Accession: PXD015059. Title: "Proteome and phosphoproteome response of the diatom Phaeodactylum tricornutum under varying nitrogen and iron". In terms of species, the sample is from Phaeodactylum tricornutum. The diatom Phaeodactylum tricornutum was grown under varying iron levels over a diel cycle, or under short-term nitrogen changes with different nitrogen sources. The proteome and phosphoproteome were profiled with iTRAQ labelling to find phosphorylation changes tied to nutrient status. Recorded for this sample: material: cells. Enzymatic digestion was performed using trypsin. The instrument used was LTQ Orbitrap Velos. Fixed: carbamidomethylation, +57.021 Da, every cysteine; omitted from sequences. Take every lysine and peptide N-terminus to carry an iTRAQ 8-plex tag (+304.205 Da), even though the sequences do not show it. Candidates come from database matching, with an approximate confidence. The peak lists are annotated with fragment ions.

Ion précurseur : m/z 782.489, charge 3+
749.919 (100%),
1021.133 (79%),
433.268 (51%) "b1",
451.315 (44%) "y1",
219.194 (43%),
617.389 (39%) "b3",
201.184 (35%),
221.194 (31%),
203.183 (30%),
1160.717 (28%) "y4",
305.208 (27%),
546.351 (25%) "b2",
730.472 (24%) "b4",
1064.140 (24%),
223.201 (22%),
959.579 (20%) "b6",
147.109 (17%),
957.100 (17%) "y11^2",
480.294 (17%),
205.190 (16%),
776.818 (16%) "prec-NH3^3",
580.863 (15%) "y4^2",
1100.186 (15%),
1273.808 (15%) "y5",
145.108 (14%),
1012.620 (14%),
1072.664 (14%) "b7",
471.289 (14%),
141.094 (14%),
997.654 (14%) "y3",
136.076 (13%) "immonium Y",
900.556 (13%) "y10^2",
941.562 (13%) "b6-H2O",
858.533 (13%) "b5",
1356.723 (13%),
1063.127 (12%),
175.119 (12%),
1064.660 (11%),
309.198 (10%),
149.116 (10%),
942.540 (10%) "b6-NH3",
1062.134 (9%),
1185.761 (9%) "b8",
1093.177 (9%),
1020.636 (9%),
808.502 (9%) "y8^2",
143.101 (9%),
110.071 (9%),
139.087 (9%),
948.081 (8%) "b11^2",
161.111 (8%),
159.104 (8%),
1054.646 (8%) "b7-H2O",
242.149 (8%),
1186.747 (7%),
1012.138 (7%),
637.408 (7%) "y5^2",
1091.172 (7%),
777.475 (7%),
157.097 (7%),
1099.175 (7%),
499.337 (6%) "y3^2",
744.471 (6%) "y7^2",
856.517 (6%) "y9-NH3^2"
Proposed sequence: QLALQTLIYNKK
Estimated probability: 99%
Molecular formula: C87[13C]21H185N26[15N]3O27 | Matched intensity: 39% | Cleavages seen: 10 of 11 | Source protein: Large ribosomal subunit protein uL4c (rpl4, A0T0H9) | Position in protein: 112-123 | Neutral mass: 2344.445 Da